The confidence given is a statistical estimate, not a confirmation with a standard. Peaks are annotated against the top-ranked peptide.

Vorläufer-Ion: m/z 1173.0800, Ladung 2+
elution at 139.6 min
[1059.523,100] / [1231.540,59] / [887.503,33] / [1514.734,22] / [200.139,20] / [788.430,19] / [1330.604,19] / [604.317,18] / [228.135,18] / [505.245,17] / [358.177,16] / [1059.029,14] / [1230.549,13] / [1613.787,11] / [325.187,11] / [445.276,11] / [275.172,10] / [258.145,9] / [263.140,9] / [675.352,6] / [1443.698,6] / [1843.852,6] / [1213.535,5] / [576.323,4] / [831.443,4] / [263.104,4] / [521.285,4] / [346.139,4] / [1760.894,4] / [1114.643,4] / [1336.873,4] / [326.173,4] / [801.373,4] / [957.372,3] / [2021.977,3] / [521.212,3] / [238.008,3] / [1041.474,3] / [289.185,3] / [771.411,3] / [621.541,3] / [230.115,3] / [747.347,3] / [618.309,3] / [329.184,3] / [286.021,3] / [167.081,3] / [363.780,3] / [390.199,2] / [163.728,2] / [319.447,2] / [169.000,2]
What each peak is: a2 (200.139), b2 (228.135), y2-NH3 (258.145), y2 (275.172), b3 (325.187), int(VPQ[Deamidated]) (326.173), int(PPY) (358.177), y3 (390.199), int(PPYF) (505.245), int(PPYFV) (604.317), y5 (618.309), int(PPYFVA) (675.352), y6 (747.347), b7 (831.443), y18²⁺ (1059.523), b10 (1114.643), y10-H2O (1213.535), y10 (1231.540), y11 (1330.604), y12 (1443.698), y13 (1514.734), y14 (1613.787)
What it could be: {"NIPPYFVALVPQ[Deamidated]EEELDDQK": "confident"}
Molecular formula: C107H161N23O36
Calculated mass: 2344.1475 Da
Share of listed intensity explained: 67%
From protein: X-ray repair cross-complementing protein 6 (XRCC6, P12956)
Location: 405-424
Precursor neutral mass: 2344.145 Da

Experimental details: The sample originates from Homo sapiens. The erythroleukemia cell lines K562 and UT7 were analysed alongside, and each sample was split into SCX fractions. Recorded for this sample: material: cord blood-derived erythroid cells; fraction: SCX fraction 1; method: Q Exactive, label-free. The digesting enzyme was trypsin. Fragmentation method: HCD.